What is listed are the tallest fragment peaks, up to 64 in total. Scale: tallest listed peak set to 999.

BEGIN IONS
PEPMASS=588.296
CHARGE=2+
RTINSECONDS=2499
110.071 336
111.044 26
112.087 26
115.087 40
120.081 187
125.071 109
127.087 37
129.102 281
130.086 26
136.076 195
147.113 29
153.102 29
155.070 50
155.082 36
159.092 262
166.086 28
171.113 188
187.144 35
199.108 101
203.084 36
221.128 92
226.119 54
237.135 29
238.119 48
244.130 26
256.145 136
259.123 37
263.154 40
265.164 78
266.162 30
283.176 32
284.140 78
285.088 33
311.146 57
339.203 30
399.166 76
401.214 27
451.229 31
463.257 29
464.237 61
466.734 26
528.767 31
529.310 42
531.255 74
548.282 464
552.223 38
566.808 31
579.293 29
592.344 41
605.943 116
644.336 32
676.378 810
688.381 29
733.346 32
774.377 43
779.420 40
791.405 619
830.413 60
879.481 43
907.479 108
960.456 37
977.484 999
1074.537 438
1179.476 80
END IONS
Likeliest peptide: TPWDKPREF
Estimated probability: 99%
Other candidates: none close
Modifications: none | Chemical formula: C55H78N14O15 | Theoretical neutral mass: 1174.5771 Da | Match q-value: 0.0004 | Protein's organism: Homo sapiens | Neutral mass: 1174.577 Da | Stretches of unproven order: R7-E8
Peak assignments:
immonium R-NH3: 112.087
immonium F: 120.081
immonium W: 159.092
y1: 166.086
a2: 171.113
b2: 199.108
internal DK: 244.130
internal PW-CO: 256.145
internal PW: 284.140
internal PWD: 399.166
y3: 451.229
y8-H2O²⁺: 528.767
y4-NH3: 531.255
y4: 548.282
parent-H2O²⁺: 579.293
y5: 676.378
y6-NH3: 774.377
y6: 791.405
y7-NH3: 960.456
y7: 977.484
y8: 1074.537

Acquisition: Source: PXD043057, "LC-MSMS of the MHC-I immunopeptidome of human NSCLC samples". Source organism: Homo sapiens. Conditions of this sample: material: lung tumor tissue; clinical group: non-small cell lung carcinoma; extract: MHC class I immunoprecipitation (W6/32), eluted peptides. The experiment did not involve protease digestion of the sample. The peptides were measured on orbitrap.